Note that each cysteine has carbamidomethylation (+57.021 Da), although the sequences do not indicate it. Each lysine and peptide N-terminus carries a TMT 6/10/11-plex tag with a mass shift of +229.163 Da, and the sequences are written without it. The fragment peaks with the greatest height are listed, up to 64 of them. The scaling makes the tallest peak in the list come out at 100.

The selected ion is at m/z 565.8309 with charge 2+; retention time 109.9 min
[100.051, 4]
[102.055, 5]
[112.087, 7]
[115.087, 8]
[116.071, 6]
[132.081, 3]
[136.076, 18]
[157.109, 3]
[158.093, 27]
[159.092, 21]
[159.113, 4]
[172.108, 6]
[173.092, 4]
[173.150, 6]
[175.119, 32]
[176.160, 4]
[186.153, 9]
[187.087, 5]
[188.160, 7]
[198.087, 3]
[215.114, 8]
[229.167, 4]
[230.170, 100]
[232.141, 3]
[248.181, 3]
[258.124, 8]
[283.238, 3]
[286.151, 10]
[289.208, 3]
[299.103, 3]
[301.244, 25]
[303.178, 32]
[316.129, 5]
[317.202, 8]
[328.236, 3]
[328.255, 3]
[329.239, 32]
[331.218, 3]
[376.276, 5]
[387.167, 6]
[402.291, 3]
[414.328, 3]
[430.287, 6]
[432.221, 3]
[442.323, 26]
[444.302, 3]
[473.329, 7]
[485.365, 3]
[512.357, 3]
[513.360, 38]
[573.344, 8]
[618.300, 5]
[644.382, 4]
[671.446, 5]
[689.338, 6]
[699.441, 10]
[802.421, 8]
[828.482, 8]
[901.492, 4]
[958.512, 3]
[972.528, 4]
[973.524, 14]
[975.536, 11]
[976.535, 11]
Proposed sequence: VLAWEAGR [very strong]
Calculated monoisotopic mass: 1129.6447 Da
Bond coverage: 7 of 7
Protein match: Enoyl-ACP reductase (EMIHUDRAFT_462385, R1DPI9)
Protein positions: 250-257
Species: Emiliania huxleyi
Residues the ladder does not order: none
Annotation:
* 175.119 = y1
* 232.141 = y2
* 303.178 = y3
* 432.221 = y4
* 618.300 = y5
* 689.338 = y6
* 802.421 = y7
* 329.239 = b1
* 442.323 = b2
* 513.360 = b3
* 699.441 = b4
* 828.482 = b5
* 157.109 = y1-H2O
* 158.093 = y1-NH3
* 215.114 = y2-NH3
* 286.151 = y3-NH3
* 301.244 = a1
* 414.328 = a2
* 485.365 = a3
* 671.446 = a4
* 258.124 = int. AW
* 316.129 = int. WE
* 387.167 = int. AWE
* 102.055 = immonium E
* 112.087 = immonium R-NH3
* 159.092 = immonium W
* 230.170 = intact tag

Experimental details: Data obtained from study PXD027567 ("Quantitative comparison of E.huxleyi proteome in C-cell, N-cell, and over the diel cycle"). Organism(s): Emiliania huxleyi. The digesting enzyme was trypsin. Spectra were acquired by HCD fragmentation; the instrument was Q Exactive HF.